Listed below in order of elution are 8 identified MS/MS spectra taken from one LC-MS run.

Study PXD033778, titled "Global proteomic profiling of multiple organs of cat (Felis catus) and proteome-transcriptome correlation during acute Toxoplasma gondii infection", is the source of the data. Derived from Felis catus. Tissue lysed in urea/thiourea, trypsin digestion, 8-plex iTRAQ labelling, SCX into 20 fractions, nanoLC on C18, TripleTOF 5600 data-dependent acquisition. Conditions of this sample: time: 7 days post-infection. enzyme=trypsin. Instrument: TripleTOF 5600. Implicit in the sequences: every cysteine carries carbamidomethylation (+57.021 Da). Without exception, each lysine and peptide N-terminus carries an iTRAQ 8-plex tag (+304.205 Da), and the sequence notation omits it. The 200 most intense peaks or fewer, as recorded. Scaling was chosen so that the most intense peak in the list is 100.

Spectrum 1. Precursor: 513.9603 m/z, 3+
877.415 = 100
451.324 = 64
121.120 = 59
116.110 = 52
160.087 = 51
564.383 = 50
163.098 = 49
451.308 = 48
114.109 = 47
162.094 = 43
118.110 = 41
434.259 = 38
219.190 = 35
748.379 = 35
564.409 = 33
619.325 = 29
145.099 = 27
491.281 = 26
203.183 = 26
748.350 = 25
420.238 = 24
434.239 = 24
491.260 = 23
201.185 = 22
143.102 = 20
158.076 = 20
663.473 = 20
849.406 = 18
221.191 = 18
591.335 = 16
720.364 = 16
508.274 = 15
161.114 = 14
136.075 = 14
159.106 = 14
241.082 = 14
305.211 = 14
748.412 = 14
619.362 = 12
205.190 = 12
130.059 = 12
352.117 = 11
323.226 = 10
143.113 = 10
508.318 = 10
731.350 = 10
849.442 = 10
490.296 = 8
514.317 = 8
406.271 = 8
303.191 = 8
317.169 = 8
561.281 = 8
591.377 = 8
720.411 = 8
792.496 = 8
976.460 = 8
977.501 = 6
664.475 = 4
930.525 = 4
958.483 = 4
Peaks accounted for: y1 +K (451.324), y2 +L (564.409), y3 +V (663.473), b1 +E (434.259), b2 +G (491.281), b3 +Q (619.325), b4 +E (748.379), b5 +E (877.415), b4-NH3 (731.350), b6-H2O (958.483), a1 (406.271), a3 (591.335), reporter ion (114.109), reporter ion (116.110), reporter ion (118.110), reporter ion (121.120), y3 isotope (664.475)
Best candidate: EGQEEVLK (99%)
Monoisotopic mass: 1538.8765 Da | Organism: Felis catus | Stretches of unproven order: none

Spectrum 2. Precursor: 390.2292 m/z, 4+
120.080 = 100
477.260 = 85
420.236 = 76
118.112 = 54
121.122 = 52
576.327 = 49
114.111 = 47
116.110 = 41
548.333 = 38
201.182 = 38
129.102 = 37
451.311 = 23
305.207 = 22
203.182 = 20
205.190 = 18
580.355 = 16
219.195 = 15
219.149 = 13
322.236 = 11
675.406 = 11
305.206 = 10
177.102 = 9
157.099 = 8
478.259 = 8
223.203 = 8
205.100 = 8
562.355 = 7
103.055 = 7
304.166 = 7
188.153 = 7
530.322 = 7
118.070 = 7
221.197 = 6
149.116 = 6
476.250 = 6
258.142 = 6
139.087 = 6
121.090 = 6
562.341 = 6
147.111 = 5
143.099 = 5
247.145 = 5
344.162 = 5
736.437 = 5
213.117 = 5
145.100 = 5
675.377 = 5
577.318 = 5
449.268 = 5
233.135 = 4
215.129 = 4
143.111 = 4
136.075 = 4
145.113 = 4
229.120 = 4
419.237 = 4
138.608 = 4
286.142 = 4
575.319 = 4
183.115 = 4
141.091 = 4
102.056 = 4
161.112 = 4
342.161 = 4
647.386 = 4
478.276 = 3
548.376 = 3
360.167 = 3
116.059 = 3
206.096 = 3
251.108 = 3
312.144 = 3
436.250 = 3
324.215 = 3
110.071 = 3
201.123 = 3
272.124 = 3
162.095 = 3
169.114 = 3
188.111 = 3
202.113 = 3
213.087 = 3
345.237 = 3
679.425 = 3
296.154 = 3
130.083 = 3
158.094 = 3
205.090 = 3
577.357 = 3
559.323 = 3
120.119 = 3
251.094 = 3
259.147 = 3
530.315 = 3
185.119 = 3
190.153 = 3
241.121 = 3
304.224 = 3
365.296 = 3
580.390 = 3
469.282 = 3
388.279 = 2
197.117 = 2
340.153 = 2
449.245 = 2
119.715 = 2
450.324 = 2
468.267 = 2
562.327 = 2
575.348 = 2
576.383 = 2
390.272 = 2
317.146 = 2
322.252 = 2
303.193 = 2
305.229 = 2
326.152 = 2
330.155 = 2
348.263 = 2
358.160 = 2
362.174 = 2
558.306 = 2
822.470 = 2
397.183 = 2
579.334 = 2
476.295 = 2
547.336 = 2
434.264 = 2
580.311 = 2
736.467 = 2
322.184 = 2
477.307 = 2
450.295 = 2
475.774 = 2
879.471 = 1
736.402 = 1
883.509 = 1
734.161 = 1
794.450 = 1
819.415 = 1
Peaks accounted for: y1 +K (451.311), y2 +E (580.355), y3 +V (679.425), y4 +G (736.437), y5 +F (883.509), b1 +D (420.236), b2 +G (477.260), b3 +V (576.327), b4 +V (675.406), b5 +F (822.470), b6 +G (879.471), y2-H2O (562.355), b3-H2O (558.306), a2 (449.268), a3 (548.333), reporter ion (114.111), reporter ion (116.110), reporter ion (118.112), reporter ion (120.119), reporter ion (121.122), b2 isotope (478.259)
Best candidate: DGVVFGVEK (99%)
Monoisotopic mass: 1556.9024 Da | Organism: Felis catus | Stretches of unproven order: none

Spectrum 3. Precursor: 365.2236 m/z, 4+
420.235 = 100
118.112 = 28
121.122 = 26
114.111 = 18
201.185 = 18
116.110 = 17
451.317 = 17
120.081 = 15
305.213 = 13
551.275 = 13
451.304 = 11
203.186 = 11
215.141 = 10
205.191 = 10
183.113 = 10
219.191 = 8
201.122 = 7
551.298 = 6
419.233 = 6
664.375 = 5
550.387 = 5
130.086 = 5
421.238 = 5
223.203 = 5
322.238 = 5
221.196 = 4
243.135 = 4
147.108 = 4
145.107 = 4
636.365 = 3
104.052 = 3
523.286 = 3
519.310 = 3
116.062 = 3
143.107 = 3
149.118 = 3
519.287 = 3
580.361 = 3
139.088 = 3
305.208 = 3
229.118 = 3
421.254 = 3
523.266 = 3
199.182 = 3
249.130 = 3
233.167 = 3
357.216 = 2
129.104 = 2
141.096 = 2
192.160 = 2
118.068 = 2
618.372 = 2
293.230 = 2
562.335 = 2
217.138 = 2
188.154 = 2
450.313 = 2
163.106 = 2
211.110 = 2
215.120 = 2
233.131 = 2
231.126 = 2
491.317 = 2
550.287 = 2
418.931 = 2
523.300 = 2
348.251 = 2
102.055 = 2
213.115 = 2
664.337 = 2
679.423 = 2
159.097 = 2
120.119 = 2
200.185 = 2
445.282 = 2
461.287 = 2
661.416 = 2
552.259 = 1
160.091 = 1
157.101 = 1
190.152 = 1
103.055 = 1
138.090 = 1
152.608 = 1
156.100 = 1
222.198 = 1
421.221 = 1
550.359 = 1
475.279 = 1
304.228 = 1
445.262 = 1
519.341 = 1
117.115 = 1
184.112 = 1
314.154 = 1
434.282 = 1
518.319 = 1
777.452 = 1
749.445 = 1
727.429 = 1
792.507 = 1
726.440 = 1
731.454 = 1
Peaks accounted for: y1 +K (451.317), y2 +E (580.361), y3 +F (727.429), b1 +D (420.235), b2 +V (519.310), b3 +V (618.372), b4 +L (731.454), y1-NH3 (434.282), y5-H2O++ (461.287), a2 (491.317), Imm-E (102.055), cleaved tag (305.213), reporter ion (114.111), reporter ion (116.110), reporter ion (117.115), reporter ion (118.112), reporter ion (120.119), reporter ion (121.122), b1 isotope (421.238)
Best candidate: DVVLFEK (98%)
Monoisotopic mass: 1456.8751 Da | Organism: Felis catus | Stretches of unproven order: none

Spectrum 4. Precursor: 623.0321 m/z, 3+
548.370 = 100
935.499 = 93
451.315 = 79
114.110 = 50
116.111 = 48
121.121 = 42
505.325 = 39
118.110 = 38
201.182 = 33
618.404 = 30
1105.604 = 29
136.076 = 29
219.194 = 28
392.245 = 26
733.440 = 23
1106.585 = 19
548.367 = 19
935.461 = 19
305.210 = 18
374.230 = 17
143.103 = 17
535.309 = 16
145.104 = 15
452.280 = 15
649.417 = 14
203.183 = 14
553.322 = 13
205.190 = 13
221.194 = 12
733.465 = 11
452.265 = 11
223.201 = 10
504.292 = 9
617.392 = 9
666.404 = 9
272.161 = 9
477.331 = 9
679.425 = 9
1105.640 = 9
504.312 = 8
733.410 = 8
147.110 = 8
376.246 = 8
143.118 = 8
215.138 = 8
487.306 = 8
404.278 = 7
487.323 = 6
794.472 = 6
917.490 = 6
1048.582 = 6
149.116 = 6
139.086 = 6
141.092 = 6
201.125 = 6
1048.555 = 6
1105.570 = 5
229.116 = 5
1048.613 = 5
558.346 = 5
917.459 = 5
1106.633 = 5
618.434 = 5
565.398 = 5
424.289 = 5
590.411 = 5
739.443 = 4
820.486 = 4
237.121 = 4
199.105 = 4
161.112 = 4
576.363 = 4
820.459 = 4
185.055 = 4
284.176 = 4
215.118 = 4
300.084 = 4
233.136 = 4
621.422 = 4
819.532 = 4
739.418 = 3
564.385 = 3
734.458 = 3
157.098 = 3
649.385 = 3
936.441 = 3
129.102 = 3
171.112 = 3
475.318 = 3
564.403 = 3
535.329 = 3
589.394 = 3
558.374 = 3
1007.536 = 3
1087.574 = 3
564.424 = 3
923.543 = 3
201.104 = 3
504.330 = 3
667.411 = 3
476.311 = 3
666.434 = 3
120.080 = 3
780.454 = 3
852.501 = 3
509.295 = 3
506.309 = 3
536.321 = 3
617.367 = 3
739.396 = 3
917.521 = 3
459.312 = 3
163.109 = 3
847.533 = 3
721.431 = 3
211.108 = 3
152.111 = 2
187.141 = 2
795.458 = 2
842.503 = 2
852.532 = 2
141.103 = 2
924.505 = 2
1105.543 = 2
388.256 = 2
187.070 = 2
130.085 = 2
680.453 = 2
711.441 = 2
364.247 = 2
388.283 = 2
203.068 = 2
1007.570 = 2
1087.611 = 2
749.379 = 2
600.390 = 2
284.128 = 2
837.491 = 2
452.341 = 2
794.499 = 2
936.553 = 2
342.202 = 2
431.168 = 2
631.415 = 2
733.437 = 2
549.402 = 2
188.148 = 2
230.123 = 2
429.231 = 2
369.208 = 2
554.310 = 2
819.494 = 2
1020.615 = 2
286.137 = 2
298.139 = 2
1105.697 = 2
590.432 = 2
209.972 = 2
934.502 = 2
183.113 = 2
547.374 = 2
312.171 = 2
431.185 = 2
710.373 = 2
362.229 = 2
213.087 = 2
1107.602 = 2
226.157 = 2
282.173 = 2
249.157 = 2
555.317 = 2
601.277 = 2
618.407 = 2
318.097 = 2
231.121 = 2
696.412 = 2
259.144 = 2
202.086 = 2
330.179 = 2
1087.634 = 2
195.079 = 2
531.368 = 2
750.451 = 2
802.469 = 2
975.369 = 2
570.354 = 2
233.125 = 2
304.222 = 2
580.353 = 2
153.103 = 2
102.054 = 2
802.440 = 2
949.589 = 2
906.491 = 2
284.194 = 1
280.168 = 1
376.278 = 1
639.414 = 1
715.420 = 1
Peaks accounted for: y1 +K (451.315), y2 +P (548.370), y3 +T (649.417), y5 +GL (819.532), b1 +S (392.245), b2 +L (505.325), b3 +L (618.404), b4 +D (733.440), b5 +S (820.459), b6 +D (935.499), b7 +L (1048.582), b8 +G (1105.604), y3-H2O (631.415), b2-H2O (487.323), b4-H2O (715.420), b5-H2O (802.469), b6-H2O (917.490), b8-H2O (1087.574), a1 (364.247), a2 (477.331), a3 (590.411), parent-NH3+++ (617.367), LG-CO internal (143.118), LG internal (171.112), LT internal (215.138), LD internal (229.116), GLT internal (272.161), LGL internal (284.194), DLG internal (286.137), LLD internal (342.202), LLDS internal (429.231), cleaved tag (305.210), reporter ion (114.110), reporter ion (116.111), reporter ion (118.110), reporter ion (121.121)
Best candidate: SLLDSDLGLTPK (99%)
Monoisotopic mass: 1866.0924 Da | Organism: Felis catus | Stretches of unproven order: none

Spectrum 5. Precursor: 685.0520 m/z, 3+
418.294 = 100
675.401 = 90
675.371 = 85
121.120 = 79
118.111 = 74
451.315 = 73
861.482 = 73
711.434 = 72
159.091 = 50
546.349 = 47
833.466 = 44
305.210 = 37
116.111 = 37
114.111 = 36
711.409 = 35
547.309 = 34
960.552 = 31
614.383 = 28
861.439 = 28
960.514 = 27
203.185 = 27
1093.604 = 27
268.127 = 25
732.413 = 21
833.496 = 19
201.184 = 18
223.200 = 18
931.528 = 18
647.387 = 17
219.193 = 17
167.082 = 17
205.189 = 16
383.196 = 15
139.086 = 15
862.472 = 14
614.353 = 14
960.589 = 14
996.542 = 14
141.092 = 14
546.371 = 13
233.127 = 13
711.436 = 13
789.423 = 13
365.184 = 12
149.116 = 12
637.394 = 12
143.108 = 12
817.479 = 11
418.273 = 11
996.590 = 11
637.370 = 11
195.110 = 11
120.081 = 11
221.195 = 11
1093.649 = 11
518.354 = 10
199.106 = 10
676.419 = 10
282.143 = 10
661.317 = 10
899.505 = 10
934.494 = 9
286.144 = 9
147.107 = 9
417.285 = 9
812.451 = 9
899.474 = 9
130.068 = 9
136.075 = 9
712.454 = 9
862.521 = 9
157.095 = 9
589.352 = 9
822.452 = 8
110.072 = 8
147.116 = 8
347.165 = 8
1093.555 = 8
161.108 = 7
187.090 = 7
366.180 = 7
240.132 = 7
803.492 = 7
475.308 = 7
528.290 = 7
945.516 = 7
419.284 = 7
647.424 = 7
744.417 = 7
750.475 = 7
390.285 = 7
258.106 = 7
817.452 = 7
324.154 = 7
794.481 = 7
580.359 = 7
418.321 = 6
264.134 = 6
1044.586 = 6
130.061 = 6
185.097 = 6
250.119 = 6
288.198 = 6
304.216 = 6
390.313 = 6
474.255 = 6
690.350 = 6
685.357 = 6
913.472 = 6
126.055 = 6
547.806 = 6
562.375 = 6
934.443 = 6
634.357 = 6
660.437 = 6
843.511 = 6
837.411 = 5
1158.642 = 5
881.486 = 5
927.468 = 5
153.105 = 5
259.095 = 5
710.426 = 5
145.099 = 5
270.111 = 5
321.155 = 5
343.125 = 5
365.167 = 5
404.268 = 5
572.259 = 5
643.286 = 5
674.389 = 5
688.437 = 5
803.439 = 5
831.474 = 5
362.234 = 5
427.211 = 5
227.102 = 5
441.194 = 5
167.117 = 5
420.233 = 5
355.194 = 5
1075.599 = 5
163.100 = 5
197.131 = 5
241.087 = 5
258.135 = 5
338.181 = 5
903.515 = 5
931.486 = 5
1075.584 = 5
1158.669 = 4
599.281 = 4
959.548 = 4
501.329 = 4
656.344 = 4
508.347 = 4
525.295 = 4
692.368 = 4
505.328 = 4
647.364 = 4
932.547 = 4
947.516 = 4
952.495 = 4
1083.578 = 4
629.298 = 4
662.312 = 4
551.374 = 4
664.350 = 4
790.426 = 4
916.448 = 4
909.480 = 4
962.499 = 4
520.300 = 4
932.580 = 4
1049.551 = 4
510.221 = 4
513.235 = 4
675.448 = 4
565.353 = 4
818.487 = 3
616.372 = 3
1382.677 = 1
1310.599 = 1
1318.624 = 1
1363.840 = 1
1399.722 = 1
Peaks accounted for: y1 +K (451.315), y2 +Y (614.383), y3 +P (711.434), y5 +ST (899.505), y6 +P (996.542), y7 +P (1093.604), y7++ (547.309), b1 +I (418.294), b2 +Q (546.349), b3 +E (675.401), b4 +W (861.482), b5 +V (960.552), y4-H2O (794.481), y5-H2O (881.486), y7-H2O (1075.599), a2 (518.354), a3 (647.387), a5 (932.547), PPS-H2O internal (264.134), PPS internal (282.143), Imm-Y (136.075), Imm-W (159.091), cleaved tag (305.210), reporter ion (114.111), reporter ion (116.111), reporter ion (118.111), reporter ion (121.120), y7++ isotope (547.806)
Best candidate: IQEWVPPSTPYK (99%)
Monoisotopic mass: 2052.1505 Da | Stretches of unproven order: S8-T9

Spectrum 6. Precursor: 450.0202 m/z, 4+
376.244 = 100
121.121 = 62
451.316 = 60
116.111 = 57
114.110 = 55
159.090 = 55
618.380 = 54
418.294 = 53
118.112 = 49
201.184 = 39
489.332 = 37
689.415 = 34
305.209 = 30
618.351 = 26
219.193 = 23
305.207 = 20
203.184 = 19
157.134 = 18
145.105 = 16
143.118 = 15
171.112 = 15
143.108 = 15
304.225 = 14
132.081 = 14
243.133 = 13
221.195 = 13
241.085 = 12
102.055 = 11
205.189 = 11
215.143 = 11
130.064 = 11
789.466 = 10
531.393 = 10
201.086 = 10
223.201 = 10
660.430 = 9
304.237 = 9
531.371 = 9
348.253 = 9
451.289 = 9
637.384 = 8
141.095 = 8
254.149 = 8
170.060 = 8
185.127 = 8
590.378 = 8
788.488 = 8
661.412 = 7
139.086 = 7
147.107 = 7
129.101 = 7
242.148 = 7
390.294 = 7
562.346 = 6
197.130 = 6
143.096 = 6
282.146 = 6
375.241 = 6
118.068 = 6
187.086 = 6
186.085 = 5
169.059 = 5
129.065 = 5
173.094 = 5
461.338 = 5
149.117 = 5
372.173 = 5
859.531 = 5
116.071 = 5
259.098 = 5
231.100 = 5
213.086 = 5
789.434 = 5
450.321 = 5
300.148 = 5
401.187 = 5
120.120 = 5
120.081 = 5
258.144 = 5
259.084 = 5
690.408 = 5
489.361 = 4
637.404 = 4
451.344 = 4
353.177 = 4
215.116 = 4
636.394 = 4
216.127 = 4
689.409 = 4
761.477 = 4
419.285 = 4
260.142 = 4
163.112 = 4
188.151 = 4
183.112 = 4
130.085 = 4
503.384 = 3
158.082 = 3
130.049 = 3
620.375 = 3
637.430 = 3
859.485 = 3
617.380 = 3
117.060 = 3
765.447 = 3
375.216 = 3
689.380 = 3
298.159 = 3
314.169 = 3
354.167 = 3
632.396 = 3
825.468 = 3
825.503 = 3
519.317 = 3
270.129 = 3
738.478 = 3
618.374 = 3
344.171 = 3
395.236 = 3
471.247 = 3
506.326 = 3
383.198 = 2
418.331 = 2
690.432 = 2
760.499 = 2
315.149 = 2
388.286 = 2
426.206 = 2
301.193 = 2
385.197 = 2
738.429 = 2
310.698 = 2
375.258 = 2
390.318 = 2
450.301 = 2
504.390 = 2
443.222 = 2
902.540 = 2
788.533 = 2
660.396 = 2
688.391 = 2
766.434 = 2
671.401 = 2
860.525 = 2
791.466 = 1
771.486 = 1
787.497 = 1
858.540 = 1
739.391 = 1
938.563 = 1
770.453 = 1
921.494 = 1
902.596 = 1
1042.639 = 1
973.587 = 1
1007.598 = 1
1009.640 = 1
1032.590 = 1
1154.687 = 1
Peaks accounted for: y2 +WK (637.404), y4 +ST (825.468), y5 +I (938.563), b1 +A (376.244), b2 +I (489.332), b3 +E (618.380), b4 +A (689.415), b5 +V (788.488), b6 +A (859.531), y2-NH3 (620.375), b4-H2O (671.401), a1 (348.253), a2 (461.338), a3 (590.378), Imm-E (102.055), Imm-W (159.090), reporter ion (114.110), reporter ion (116.111), reporter ion (118.112), reporter ion (120.120), reporter ion (121.121)
Best candidate: AIEAVAISTWK (99%)
Monoisotopic mass: 1796.0657 Da | Organism: Felis catus | Stretches of unproven order: S8-T9, W10-K11

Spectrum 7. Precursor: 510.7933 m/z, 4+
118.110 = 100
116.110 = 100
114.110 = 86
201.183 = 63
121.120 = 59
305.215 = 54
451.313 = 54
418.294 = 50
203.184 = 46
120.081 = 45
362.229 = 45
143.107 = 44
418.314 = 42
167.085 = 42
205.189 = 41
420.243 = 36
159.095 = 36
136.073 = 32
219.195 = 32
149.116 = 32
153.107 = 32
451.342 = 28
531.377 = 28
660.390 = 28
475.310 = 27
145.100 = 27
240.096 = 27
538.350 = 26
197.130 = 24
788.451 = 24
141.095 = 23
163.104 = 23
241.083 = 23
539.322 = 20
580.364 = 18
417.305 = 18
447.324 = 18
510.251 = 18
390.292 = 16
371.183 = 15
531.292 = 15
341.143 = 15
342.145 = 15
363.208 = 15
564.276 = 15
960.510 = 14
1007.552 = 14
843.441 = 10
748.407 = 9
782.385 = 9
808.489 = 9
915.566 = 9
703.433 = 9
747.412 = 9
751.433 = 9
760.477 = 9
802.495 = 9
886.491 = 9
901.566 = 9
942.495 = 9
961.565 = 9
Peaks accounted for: y1 +K (451.313), y2 +S (538.350), y5++ +AMV (420.243), b1 +G (362.229), b2 +I (475.310), b4 +VE (703.433), b6 +QE (960.510), y4-NH3 (751.433), b6-H2O (942.495), a2 (447.324), reporter ion (114.110), reporter ion (116.110), reporter ion (118.110), reporter ion (121.120)
Best candidate: GIVEQEIQAMVSK (99%)
Monoisotopic mass: 2039.1546 Da | Organism: Felis catus | Stretches of unproven order: V3-E4, Q5-E6, I7-Q8, A9-V11

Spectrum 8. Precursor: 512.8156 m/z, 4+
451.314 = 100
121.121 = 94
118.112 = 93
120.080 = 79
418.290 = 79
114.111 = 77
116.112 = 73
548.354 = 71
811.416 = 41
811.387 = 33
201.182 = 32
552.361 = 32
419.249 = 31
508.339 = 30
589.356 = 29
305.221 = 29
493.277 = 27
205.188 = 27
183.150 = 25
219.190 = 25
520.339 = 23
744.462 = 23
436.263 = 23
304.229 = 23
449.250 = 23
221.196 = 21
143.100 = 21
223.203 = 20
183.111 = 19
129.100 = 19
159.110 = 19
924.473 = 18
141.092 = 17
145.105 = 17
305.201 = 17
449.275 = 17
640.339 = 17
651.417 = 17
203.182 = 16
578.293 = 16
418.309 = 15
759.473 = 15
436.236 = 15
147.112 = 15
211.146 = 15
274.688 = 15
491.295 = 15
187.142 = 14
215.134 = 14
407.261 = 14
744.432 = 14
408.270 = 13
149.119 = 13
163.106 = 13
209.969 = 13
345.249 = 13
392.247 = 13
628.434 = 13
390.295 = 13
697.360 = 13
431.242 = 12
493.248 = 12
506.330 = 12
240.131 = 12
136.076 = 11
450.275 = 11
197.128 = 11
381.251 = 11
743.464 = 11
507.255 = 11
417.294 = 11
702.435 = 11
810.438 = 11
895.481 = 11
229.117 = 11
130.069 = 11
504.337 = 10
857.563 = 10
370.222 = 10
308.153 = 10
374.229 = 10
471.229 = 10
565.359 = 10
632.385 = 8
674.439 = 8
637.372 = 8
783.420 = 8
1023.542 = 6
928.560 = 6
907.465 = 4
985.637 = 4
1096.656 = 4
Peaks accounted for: y1 +K (451.314), y2 +G (508.339), y3 +E (637.372), y11++ (702.435), b1 +S (392.247), b2 +G (449.275), b5 +VPV (744.462), b7 +LA (928.560), b9-H2O (1096.656), a3 (520.339), reporter ion (114.111), reporter ion (116.112), reporter ion (118.112), reporter ion (121.121)
Best candidate: SGVPVLAVSLALEGK (90%)
Monoisotopic mass: 2047.2503 Da | Organism: Felis catus | Stretches of unproven order: V3-P4, L6-A7, V8-L12